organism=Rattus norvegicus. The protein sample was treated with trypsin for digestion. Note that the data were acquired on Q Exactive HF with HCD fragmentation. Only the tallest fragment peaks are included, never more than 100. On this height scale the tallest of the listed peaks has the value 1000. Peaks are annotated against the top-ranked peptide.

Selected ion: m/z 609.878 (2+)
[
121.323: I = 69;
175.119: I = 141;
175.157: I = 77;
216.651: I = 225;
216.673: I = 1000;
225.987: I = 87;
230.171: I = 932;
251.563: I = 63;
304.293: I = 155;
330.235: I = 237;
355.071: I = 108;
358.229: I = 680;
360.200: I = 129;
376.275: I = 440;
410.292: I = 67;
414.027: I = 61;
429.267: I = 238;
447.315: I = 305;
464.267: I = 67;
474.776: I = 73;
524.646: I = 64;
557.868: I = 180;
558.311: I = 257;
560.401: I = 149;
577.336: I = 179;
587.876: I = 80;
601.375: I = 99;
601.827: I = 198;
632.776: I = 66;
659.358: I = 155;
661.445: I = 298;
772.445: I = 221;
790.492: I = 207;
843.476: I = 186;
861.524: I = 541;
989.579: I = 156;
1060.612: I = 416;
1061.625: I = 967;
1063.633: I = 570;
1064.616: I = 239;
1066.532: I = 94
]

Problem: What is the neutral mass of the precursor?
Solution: Result 1217.741 Da; calc: (m/z − 1.00728) × 2.

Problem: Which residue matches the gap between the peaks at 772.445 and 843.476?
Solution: The peaks are 71.031 apart, matching alanine (A) with residue mass 71.037.

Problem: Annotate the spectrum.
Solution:
376.275 → y1+
447.315 → y2+
560.401 → y3+
661.445 → y4+
790.492 → y5+
861.524 → y6+
358.229 → b1+
429.267 → b2+
558.311 → b3+
659.358 → b4+
772.445 → b5+
843.476 → b6+
330.235 → a1+
230.171 → whole tag

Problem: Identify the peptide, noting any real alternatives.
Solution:
- [TMT6plex]-QAETLAK[TMT6plex] - 99%

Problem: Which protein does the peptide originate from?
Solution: SEC14-like protein 3 (Sec14l3, Q9Z1J8), residues 12 to 18; the same sequence is also encoded elsewhere (other genes: 1).

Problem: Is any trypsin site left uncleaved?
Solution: Missed cleavages: none.

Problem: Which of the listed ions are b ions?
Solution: b1, b2, b3, b4, b5 and b6.

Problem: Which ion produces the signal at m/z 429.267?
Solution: At m/z 429.267: b2+, corresponding to the first 2 residues (QA), charge 1+.